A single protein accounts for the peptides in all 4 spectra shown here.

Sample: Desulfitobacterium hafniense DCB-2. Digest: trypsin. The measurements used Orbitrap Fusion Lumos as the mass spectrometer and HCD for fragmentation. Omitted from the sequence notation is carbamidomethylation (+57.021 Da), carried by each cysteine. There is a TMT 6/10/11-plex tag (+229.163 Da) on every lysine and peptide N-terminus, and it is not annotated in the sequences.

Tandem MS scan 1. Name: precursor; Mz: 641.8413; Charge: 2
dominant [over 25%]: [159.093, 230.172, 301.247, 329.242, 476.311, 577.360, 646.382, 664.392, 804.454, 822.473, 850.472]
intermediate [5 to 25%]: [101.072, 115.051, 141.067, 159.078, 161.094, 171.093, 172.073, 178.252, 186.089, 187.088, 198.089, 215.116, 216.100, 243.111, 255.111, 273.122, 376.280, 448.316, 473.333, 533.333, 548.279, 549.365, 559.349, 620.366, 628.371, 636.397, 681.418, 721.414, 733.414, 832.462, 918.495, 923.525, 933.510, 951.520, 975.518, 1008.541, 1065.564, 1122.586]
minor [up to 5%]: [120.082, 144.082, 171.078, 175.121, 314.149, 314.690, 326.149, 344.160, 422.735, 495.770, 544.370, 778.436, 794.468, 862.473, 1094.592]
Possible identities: {"VFTSWTGGGAA": "99%"}
Annotated peaks: internal GG at 115.051, imm(F) at 120.082, internal TG-H2O at 141.067, internal TG at 159.078, imm(W) at 159.093, y2 at 161.094, internal GGG at 172.073, internal GGA at 186.089, internal TGG-H2O at 198.089, internal TGG at 216.100, intact tag at 230.172, internal GGGA at 243.111, internal TGGG at 273.122, a1 at 301.247, b1 at 329.242, a2 at 448.316, b2 at 476.311, a3 at 549.365, b3-H2O at 559.349, b3 at 577.360, a4 at 636.397, b4-H2O at 646.382, b4 at 664.392, a5 at 822.473, b5-H2O at 832.462, b5 at 850.472, a6 at 923.525, b6-H2O at 933.510, b6 at 951.520, b7 at 1008.541, b8 at 1065.564, a9 at 1094.592, b9 at 1122.586

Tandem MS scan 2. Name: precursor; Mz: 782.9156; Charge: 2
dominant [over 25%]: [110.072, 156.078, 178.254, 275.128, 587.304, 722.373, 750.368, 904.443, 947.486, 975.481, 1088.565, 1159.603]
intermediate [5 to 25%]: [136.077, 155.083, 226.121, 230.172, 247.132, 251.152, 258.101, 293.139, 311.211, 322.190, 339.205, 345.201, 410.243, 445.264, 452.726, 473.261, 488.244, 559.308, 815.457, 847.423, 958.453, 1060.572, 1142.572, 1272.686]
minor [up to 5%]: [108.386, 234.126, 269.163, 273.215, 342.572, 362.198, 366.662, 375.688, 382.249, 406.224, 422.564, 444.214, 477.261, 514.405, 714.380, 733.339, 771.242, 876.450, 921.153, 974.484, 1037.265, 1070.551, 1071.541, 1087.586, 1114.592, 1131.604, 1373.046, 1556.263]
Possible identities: {"DQNYPGAIAIHH": "99%"}
Annotated peaks: imm(H) at 110.072, imm(Y) at 136.077, internal PG at 155.083, y1 at 156.078, internal PGA at 226.121, intact tag at 230.172, internal IH at 251.152, y2-H2O at 275.128, y2 at 293.139, internal AIH at 322.190, internal PGAI at 339.205, b1 at 345.201, y3 at 406.224, internal PGAIA at 410.243, a2 at 445.264, b2 at 473.261, y4 at 477.261, a3 at 559.308, b3 at 587.304, a4 at 722.373, b4-NH3 at 733.339, b4 at 750.368, y8 at 815.457, b5 at 847.423, a6 at 876.450, b6 at 904.443, a7 at 947.486, b7-NH3 at 958.453, b7 at 975.481, a8 at 1060.572, b8-H2O at 1070.551, b8-NH3 at 1071.541, b8 at 1088.565, a9 at 1131.604, b9-NH3 at 1142.572, b9 at 1159.603, b10 at 1272.686

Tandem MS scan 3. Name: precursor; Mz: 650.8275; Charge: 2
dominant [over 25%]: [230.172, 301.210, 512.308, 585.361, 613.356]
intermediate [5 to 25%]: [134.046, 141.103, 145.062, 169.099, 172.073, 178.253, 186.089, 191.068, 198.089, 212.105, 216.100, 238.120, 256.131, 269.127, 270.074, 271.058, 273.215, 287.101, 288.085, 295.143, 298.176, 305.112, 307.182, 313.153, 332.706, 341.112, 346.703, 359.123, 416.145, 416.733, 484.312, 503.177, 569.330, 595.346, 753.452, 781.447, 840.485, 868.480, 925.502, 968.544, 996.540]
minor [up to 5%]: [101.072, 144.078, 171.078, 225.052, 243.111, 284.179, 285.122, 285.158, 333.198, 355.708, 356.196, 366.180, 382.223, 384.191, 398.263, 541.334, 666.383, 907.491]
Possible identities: {"APNTPASGANGD": "99%"}
Annotated peaks: y1 at 134.046, internal PA-CO at 141.103, internal NG-CO at 144.078, internal SG at 145.062, internal PA at 169.099, internal NG at 172.073, internal AN at 186.089, y2 at 191.068, internal NT-H2O at 198.089, internal PN at 212.105, internal NT at 216.100, intact tag at 230.172, internal PAS-H2O at 238.120, internal GAN at 243.111, internal PAS at 256.131, a1 at 273.215, y3-H2O at 287.101, y3-NH3 at 288.085, internal PNT-H2O at 295.143, b1 at 301.210, y3 at 305.112, internal PNT at 313.153, y4-NH3 at 359.123, internal NTPA at 384.191, b2 at 398.263, y5-NH3 at 416.145, a3 at 484.312, y6-NH3 at 503.177, b3 at 512.308, a4 at 585.361, b4-H2O at 595.346, b4 at 613.356, a6 at 753.452, b6 at 781.447, a7 at 840.485, b7 at 868.480, b8-H2O at 907.491, b8 at 925.502, a9 at 968.544, b9 at 996.540

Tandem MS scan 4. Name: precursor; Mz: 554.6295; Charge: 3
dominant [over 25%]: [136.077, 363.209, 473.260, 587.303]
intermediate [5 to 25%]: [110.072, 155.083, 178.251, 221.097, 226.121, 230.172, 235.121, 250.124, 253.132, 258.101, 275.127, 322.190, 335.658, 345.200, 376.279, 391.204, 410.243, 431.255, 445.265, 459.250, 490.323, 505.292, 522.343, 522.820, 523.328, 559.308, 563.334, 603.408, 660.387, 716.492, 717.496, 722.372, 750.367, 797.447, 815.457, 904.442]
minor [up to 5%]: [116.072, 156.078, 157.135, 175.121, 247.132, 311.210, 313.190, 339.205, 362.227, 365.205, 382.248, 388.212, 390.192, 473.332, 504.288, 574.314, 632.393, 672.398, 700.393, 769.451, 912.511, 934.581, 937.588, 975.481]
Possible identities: {"DQNYPGAIAIHHP": "99%"}
Annotated peaks: imm(H) at 110.072, y1 at 116.072, imm(Y) at 136.077, internal PG at 155.083, internal PGA at 226.121, intact tag at 230.172, y2-H2O at 235.121, internal HH-CO at 247.132, y2 at 253.132, internal HH at 275.127, internal GAIA at 313.190, internal AIH at 322.190, internal PGAI at 339.205, b1 at 345.200, internal IHH at 388.212, y3 at 390.192, internal PGAIA at 410.243, a2 at 445.265, internal AIHH at 459.250, b2 at 473.260, internal PGAIAI at 523.328, a3 at 559.308, y5 at 574.314, b3 at 587.303, a4 at 722.372, b4 at 750.367, y8 at 815.457, b6 at 904.442, y9 at 912.511, b7 at 975.481

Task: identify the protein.
Protease 1 (P15636, Achromobacter lyticus).

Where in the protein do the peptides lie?
APNTPASGANGD (287-298), DQNYPGAIAIHH (343-354), DQNYPGAIAIHHP (343-355), VFTSWTGGGAA (435-445).

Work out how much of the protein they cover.
36 out of 653 residues (6%).